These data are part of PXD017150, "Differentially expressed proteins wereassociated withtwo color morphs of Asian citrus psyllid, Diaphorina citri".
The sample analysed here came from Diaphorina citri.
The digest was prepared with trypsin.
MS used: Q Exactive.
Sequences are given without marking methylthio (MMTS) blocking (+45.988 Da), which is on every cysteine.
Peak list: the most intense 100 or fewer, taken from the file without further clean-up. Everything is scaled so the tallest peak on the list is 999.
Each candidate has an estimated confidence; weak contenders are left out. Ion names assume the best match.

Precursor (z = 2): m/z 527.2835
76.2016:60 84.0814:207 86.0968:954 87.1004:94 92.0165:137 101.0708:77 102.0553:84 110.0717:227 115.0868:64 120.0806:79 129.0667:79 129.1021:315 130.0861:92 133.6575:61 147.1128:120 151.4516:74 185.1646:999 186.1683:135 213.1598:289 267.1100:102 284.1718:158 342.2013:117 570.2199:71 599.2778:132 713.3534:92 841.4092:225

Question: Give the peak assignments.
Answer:
y1 +K 147.1128
y2 +H 284.1718
y5 +ADE 599.2778
y7 +EI 841.4092
b2 +LV 213.1598
b3 +E 342.2013
y1-H2O 129.1021
y1-NH3 130.0861
a2 185.1646
int(EH) 267.1100
K-NH3 immonium 84.0814
L/I immonium 86.0968
E immonium 102.0553
H immonium 110.0717
L/I immonium iso1 87.1004
a2 iso1 186.1683

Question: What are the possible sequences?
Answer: LVEIADEHK
Confidence in the match: very strong, 99%